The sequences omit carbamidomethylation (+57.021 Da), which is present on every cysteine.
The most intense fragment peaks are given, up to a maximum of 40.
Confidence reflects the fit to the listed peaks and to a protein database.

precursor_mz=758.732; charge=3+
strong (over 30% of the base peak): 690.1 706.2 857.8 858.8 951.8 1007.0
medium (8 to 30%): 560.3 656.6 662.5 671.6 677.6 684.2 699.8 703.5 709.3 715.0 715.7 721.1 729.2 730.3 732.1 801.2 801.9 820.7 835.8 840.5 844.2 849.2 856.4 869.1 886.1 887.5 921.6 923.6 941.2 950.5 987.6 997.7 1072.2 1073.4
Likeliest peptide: DSVAGAKAKLEECNKLPSIMI (good, 90%)
Modifications: only the fixed ones | Elemental formula: C97H168N26O32S2 | Monoisotopic mass: 2273.1759 Da | Share of listed intensity explained: 27% | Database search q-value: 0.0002
Peak annotations: 560.3 -> y5; 887.5 -> y15++; 951.8 -> y17++; 857.8 -> b16++; 1007.0 -> b19++; 1072.2 -> b20++

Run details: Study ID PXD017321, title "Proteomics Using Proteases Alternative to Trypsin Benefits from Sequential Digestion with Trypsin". Sampled organism(s): Schizosaccharomyces pombe OY26. The sample: strain: oy26; material: whole cell lysate; extract: in-gel digest with AspN. The proteins were cleaved with Asp-N. Mass spectrometer: LTQ Orbitrap Elite. Fragmentation method: CID. Fragments were measured at unit resolution, so match them within 0.5 m/z.